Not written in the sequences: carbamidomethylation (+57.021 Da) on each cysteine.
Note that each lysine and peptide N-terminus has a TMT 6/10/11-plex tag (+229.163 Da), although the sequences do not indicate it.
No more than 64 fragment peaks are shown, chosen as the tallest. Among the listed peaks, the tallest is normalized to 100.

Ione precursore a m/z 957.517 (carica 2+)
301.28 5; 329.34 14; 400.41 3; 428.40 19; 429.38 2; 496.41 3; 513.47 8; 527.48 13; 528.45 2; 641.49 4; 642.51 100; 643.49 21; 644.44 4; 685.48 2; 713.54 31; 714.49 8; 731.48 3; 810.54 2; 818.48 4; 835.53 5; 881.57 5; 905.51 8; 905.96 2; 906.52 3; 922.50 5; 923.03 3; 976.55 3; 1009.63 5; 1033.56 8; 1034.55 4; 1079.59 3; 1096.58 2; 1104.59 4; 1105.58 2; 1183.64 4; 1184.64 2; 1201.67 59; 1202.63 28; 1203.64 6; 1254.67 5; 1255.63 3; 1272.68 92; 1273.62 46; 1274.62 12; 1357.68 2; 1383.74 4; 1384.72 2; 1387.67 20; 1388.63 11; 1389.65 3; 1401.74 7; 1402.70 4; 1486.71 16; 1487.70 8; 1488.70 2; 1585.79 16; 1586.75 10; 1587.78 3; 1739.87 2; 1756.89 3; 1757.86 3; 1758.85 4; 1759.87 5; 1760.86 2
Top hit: VVVDAPAGASSSMPLQR
Conf.: confident, 99%
Chemical formula: C79[13C]4H141N22[15N]O26S; Calculated mass: 1913.0243 Da; Intensity explained: 88%; Cleavages seen: 14 of 16; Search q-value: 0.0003; Measured neutral mass: 1913.019 Da
Peak assignments: a(1) 301.28 | b(1) 329.34 | a(2) 400.41 | b(2) 428.40 | b(2) M+1 429.38 | y(4)-NH3 496.41 | y(4) 513.47 | b(3) 527.48 | b(3) M+1 528.45 | b(4) 642.51 | b(4) M+1 643.49 | y(5) 644.44 | a(5) 685.48 | b(5) 713.54 | b(5) M+1 714.49 | y(6) 731.48 | b(6) 810.54 | y(7) 818.48 | b(7) 881.57 | y(8) 905.51 | y(9) 976.55 | b(9) 1009.63 | y(10) 1033.56 | y(10) M+1 1034.55 | b(10) 1096.58 | y(11) 1104.59 | y(11) M+1 1105.58 | y(12) 1201.67 | y(12) M+1 1202.63 | y(13)-H2O 1254.67 | y(13) 1272.68 | y(13) M+1 1273.62 | b(13)-H2O 1383.74 | b(13)-H2O M+1 1384.72 | y(14) 1387.67 | y(14) M+1 1388.63 | b(13) 1401.74 | b(13) M+1 1402.70 | y(15) 1486.71 | y(15) M+1 1487.70 | y(16) 1585.79 | y(16) M+1 1586.75 | b(16) 1739.87

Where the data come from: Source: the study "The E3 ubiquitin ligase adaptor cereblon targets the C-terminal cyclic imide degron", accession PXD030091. The study covers Homo sapiens and Bos taurus. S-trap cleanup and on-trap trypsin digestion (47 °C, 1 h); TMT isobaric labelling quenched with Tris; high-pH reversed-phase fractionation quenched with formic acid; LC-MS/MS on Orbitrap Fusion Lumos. Conditions of this sample: material: eye lens; extract: tryptic peptides, high-pH reversed-phase fraction; fraction: 4. Digestion protease: trypsin. The measurements used Orbitrap Fusion Lumos as the mass spectrometer and CID for fragmentation. Fragment tolerance: 0.5 m/z.